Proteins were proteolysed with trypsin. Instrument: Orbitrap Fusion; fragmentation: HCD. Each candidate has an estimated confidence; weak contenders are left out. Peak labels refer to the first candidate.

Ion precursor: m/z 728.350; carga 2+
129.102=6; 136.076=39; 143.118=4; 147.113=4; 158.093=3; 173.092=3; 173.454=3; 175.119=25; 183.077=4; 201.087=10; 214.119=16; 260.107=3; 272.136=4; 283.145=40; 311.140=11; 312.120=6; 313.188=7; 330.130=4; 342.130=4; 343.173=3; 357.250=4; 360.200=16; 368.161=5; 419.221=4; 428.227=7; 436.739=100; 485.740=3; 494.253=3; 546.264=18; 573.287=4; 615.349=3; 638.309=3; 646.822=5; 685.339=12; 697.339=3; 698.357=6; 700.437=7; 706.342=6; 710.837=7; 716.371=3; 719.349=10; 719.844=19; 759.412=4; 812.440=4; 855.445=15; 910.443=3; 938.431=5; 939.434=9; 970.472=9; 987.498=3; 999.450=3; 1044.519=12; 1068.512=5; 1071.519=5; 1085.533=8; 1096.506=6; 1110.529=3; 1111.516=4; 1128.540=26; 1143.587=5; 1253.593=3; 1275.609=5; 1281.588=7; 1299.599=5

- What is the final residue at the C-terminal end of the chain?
  R (arginine).

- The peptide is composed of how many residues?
  13 residues long.

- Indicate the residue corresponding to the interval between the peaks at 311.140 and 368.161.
  A difference of 57.021 is observed; it matches glycine (G), residue mass 57.021.

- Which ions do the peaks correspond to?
  175.119 is y1 +R, 360.200 is y3 +AN, 546.264 is y5 +GE, 436.739 is y8^2+ +GIR, 987.498 is y9 +D, 494.253 is y9^2+, 573.287 is y11^2+ +GT, 646.822 is y12^2+ +F, 311.140 is b2 +YF, 368.161 is b3 +G, 910.443 is b8, 1096.506 is b10 +GE, 1281.588 is b12 +AN, 158.093 is y1-NH3, 272.136 is y2-NH3, 343.173 is y3-NH3, 685.339 is y6-NH3, 855.445 is y8-NH3, 428.227 is y8-NH3^2+, 970.472 is y9-NH3, 485.740 is y9-NH3^2+, 1071.519 is y10-NH3, 1128.540 is y11-NH3, 1275.609 is y12-NH3, 638.309 is y12-NH3^2+, 283.145 is a2, 1068.512 is a10, 1253.593 is a12, 719.349 is p-H2O^2+, 719.844 is p-NH3^2+, 173.092 is int(EA-CO), 183.077 is int(EA-H2O), 201.087 is int(EA), 136.076 is Imm-Y

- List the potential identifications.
  - YFGTDGIRGEANR | almost certain, 99%

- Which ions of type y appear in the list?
  y1, y3, y5, y8, y9, y11 and y12.

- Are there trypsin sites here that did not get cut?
  No cut occurred after R8, so the count is 1.